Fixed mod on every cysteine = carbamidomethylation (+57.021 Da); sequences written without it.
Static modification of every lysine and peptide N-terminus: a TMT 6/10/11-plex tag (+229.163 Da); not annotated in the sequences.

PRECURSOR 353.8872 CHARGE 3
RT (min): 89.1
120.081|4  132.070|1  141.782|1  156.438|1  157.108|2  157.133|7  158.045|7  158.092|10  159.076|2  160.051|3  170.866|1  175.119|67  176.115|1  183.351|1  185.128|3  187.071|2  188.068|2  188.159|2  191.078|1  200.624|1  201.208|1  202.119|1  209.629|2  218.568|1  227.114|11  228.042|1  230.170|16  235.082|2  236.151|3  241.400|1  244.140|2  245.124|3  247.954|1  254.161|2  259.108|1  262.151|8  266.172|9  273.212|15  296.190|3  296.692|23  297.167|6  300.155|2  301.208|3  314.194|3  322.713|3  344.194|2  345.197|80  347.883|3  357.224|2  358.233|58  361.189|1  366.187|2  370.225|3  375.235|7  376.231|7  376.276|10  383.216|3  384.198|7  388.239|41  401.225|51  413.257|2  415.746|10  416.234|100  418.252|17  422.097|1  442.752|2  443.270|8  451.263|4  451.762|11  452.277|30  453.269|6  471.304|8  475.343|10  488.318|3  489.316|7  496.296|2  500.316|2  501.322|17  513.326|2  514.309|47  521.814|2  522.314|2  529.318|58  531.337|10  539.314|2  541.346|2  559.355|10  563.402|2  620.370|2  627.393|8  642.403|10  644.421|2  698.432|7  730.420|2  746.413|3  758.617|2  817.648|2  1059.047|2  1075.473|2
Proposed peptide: DALLSRR, 0.85
Elemental formula: C42[13C]4H83N14[15N]O13; Calculated mass: 1058.6399 Da; Matched intensity: 69%; Backbone bonds with an ion: 5 of 6; Taxon: Homo sapiens; Observed mass: 1058.640 Da
Identified fragments:
- 157.108: y1-H2O
- 157.133: int AL-CO
- 158.092: y1-NH3
- 175.119: y1
- 185.128: int AL
- 200.624: y3-H2O²⁺
- 209.629: y3²⁺
- 230.170: cleaved tag
- 244.140: int SR
- 266.172: y4²⁺
- 314.194: y2-NH3
- 322.713: y5²⁺
- 345.197: b1
- 347.883: prec-H2O³⁺
- 357.224: int LSR
- 358.233: y6²⁺
- 388.239: a2
- 401.225: y3-NH3
- 416.234: b2
- 418.252: y3
- 443.270: b6²⁺
- 501.322: a3
- 513.326: y4-H2O
- 514.309: y4-NH3
- 529.318: b3
- 531.337: y4
- 627.393: y5-NH3
- 642.403: b4
- 644.421: y5
- 698.432: y6-NH3

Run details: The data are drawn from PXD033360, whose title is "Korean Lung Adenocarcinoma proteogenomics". Material from Homo sapiens was analysed. Experimental condition: material: lung tissue; clinical group: never-smoker lung adenocarcinoma without EGFR or ALK alteration; extract: tryptic peptides, high-pH reversed-phase fraction, global proteome; fraction: 23. For digestion, trypsin was used. Recorded with HCD fragmentation (instrument: Q Exactive).